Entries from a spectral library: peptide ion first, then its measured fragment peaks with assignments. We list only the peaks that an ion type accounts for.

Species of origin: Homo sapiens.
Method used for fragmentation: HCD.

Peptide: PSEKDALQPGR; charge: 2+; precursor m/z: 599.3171
157.099 74 a2
167.084 96 b2-H2O
175.122 112 y1
185.095 108 b2
187.074 230 internal DA
242.154 210 internal LQ
296.128 286 b3-H2O
300.159 589 internal DAL
312.170 93 y3-NH3
314.140 204 b3
329.196 999 y3
428.220 261 internal DALQ
442.239 102 b4
442.759 221 y8^2
457.260 355 y4
507.283 244 y9^2
539.257 98 b5-H2O
550.796 639 y10^2
557.261 111 b5
570.347 296 y5
590.320 317 precursor-H2O^2
628.297 81 b6
641.380 982 y6
741.394 110 b7
756.407 991 y7
869.458 264 b8
884.498 536 y8
1013.557 249 y9
1100.586 215 y10
Probability: 0.99

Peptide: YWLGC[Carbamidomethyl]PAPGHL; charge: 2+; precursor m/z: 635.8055
110.071 295 imm(H)
133.043 114 imm(C(cam))
136.076 630 imm(Y)
141.102 32 internal PA-CO
159.092 277 imm(W)
169.097 49 internal PA
195.088 26 internal GH
218.060 83 internal GC[Carbamidomethyl]
251.151 50 y2-H2O
269.161 390 y2
272.176 86 internal WL-CO
292.141 245 internal PGH
300.171 46 internal WL
315.113 25 internal GC[Carbamidomethyl]P
322.155 638 a2
326.183 94 y3
329.128 49 internal C[Carbamidomethyl]PA
331.144 87 internal LGC[Carbamidomethyl]
350.150 393 b2
357.193 25 internal WLG
363.179 19 internal APGH
386.149 30 internal GC[Carbamidomethyl]PA
405.225 117 y4-H2O
423.235 999 y4
460.231 67 internal PAPGH
494.273 78 y5
591.326 199 y6
751.358 19 y7
808.378 99 y8
921.464 84 y9
Probability: 0.99

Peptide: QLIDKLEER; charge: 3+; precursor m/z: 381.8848
175.119 236 y1
201.123 48 internal ID-CO
214.155 127 a2
224.139 245 b2-H2O
229.118 46 internal ID
244.129 179 internal DK
273.649 57 y4^2
304.161 500 y2
329.183 134 y5-NH3^2
337.226 45 b3-H2O
337.695 285 y5^2
338.203 49 b3-NH3
347.217 57 b6-H2O^2
357.211 104 internal IDK
375.880 993 precursor-H2O^3
386.207 99 y6-H2O^2
395.209 736 y6^2
415.194 113 y3-H2O
433.204 981 y3
442.746 127 y7-H2O^2
451.751 632 y7^2
470.296 33 internal LIDK
508.295 98 y8^2
546.286 999 y4
580.345 104 b5-H2O
674.381 191 y5
789.409 401 y6
Probability: 0.99